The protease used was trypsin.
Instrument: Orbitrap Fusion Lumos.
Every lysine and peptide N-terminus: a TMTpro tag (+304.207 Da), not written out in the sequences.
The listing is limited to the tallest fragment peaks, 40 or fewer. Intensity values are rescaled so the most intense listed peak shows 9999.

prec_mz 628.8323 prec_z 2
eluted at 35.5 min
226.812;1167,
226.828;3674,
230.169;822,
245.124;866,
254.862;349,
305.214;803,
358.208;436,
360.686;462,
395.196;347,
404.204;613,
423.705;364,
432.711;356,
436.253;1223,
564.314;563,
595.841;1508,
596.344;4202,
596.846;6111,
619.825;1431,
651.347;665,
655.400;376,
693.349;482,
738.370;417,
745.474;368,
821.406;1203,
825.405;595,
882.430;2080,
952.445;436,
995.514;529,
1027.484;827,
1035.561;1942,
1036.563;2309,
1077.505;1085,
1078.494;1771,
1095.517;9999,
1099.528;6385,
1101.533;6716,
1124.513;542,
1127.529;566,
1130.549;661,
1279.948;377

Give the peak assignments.
y2-NH3+ (245.124), intact tag (305.214), y3-NH3+ (358.208), b1+ (436.253), b2+ (564.314), prec-H2O++ (619.825), b3+ (651.347), y7+ (693.349), b4+ (738.370), y8+ (821.406), b5+ (825.405), b6+ (882.430), b7+ (995.514)

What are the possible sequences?
#1 MQSSSGLSR (very high, 99%)

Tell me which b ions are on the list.
b1, b2, b3, b4, b5, b6 and b7.